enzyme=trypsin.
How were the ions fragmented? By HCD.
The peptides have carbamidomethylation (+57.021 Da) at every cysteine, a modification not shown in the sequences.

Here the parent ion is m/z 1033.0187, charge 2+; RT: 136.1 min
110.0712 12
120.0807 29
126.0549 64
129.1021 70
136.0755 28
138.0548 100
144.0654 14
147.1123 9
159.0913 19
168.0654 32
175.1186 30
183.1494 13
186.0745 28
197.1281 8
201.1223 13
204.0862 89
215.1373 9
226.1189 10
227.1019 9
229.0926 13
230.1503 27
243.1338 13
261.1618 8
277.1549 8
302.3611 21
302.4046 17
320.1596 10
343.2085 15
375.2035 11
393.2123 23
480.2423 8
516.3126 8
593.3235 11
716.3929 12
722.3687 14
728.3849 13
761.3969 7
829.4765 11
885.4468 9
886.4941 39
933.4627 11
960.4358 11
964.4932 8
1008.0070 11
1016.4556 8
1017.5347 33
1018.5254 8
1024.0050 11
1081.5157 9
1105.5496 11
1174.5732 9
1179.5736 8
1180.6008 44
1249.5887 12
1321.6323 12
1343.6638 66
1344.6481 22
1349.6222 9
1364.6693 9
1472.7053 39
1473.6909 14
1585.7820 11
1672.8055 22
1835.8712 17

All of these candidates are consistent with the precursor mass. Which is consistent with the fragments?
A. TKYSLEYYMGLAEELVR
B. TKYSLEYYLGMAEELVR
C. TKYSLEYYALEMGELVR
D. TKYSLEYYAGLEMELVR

Best fit: A

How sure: 99%
Fragment matches:
ion	m/z
y11	1343.6638
y10	1180.6008
y12	1472.7053
y8	886.4941
y9	1017.5347
y1	175.1186
imm. Y	136.0755
b2	230.1503
b3	393.2123
y14	1672.8055
y11 iso1	1344.6481
y15	1835.8712
y12 iso1	1473.6909
b6	722.3687
a11	1321.6323
y6	716.3929
y13	1585.7820
b3-H2O	375.2035
b5	593.3235
y7	829.4765
p-H2O(2+)	1024.0050
b11	1349.6222
b7	885.4468
y4	516.3126
b4	480.2423
y9 iso1	1018.5254